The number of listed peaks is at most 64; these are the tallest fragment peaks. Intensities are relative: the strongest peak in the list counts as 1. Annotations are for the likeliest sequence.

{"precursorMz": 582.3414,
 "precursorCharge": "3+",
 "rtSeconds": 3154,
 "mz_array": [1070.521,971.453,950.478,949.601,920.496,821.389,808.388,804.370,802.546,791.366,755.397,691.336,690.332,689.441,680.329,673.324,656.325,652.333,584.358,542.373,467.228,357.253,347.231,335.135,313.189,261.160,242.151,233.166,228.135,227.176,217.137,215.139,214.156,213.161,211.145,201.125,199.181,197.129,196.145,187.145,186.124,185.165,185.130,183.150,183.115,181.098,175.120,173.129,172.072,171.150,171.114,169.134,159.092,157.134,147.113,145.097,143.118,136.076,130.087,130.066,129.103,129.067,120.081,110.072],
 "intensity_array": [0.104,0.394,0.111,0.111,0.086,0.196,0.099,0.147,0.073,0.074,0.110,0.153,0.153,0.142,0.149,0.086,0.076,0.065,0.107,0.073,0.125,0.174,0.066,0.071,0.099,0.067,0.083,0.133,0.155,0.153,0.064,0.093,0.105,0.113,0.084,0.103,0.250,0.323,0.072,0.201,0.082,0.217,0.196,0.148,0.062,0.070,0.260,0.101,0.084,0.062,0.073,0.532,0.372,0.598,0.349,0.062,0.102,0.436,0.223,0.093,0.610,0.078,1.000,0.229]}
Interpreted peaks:
* 147.113 = y1 +K
* 357.253 = y3 +PI
* 542.373 = y5 +GK
* 689.441 = y6 +F
* 949.601 = y8 +FL
* 185.130 = b2 +AI
* 313.189 = b3 +Q
* 129.103 = y1-H2O
* 130.087 = y1-NH3
* 157.134 = a2
* 120.081 = immonium F
Peptide call: AIQLGNAQFLFGKPIK
Match confidence: 90%
Modifications: none; Elemental formula: C83H133N21O20; Calculated mass: 1744.0036 Da; Error: -0.7 ppm; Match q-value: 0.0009; Neutral mass: 1744.002 Da; Residues the ladder does not order: A1-I2, L4-Q8, F9-L10, G12-K13, P14-I15

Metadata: The protease here was trypsin. Fragmentation used: HCD.